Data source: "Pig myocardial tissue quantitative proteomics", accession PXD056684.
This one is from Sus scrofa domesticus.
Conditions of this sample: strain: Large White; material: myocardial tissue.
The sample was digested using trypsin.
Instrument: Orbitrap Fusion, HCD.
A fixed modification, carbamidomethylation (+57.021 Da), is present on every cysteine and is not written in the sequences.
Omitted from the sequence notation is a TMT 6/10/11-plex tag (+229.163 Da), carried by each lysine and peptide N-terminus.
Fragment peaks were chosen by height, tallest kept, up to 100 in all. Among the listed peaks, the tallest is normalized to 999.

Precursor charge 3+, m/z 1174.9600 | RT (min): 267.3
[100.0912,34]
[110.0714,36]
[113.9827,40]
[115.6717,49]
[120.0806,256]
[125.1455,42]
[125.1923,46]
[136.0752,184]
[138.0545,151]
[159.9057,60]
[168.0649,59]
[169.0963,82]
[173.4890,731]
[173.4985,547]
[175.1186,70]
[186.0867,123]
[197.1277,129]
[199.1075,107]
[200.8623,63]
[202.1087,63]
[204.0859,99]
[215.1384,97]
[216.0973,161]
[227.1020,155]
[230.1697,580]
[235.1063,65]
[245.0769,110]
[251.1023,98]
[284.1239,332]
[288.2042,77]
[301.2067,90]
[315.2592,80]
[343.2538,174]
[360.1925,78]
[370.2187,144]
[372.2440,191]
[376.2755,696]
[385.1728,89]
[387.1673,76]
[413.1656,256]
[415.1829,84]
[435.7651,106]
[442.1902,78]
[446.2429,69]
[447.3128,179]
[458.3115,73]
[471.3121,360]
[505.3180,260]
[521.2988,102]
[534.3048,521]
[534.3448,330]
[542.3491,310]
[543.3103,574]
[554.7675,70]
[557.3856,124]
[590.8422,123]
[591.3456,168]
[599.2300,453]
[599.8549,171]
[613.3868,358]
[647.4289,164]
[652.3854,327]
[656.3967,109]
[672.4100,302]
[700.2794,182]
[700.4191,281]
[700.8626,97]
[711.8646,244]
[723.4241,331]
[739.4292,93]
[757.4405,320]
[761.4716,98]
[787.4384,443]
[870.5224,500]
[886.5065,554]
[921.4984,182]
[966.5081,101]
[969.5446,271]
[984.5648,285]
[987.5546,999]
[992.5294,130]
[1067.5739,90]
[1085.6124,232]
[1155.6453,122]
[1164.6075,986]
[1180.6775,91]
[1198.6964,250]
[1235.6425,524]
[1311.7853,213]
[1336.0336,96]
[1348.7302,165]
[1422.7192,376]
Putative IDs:
1. AAVAASGLNTLLEGDGQYTLLAPTNEAFEK (99%)
Molecular formula: C151[13C]8H254N36[15N]2O51 | Theoretical neutral mass: 3521.8659 Da | Intensity explained: 41% | Backbone bonds with an ion: 20 of 29 | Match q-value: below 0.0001 | Precursor neutral mass: 3521.858 Da
Peak labels:
376.2755,y1
505.3180,y2
652.3854,y3
723.4241,y4
966.5081,y6
1164.6075,y8
1235.6425,y9
1348.7302,y10
301.2067,b1
372.2440,b2
471.3121,b3
542.3491,b4
613.3868,b5
700.4191,b6
757.4405,b7
870.5224,b8
984.5648,b9
1085.6124,b10
1198.6964,b11
1311.7853,b12
739.4292,b7-H2O
1180.6775,b11-H2O
216.0973,ASG internal
415.1829,LEGD internal
442.1902,PTNE internal
120.0806,Imm-F
136.0752,Imm-Y
230.1697,tag ion